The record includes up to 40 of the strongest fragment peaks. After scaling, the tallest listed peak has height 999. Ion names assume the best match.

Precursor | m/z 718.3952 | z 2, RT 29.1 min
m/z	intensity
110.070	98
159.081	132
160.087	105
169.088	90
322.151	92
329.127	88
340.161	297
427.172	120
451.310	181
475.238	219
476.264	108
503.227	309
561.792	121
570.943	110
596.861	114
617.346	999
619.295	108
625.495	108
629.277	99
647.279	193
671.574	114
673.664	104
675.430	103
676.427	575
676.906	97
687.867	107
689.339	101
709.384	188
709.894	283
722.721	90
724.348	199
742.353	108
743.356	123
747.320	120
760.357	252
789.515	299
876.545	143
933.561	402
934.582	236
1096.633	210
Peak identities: 760.357 -> y7 | 676.427 -> b4 | 876.545 -> b6 | 742.353 -> y7-H2O | 743.356 -> y7-NH3 | 709.384 -> parent-H2O++ | 709.894 -> parent-NH3++
Shortlist: {"[+304.2054]-GRASSLC[+57.0215]GPAR": "55%"}

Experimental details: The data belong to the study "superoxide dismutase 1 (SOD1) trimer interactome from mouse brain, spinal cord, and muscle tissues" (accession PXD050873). Organism(s): Mus musculus. Tissue homogenized for total protein; purified SOD1 dimer/trimer proteins covalently linked to magnetic carboxyl beads for pull-down; bound proteins eluted and identified by MALDI TOF/TOF mass spectrometry (5800 TOF/TOF), results processed in Scaffold. Digestion of the proteins employed trypsin. Data were collected on 5800 TOF/TOF.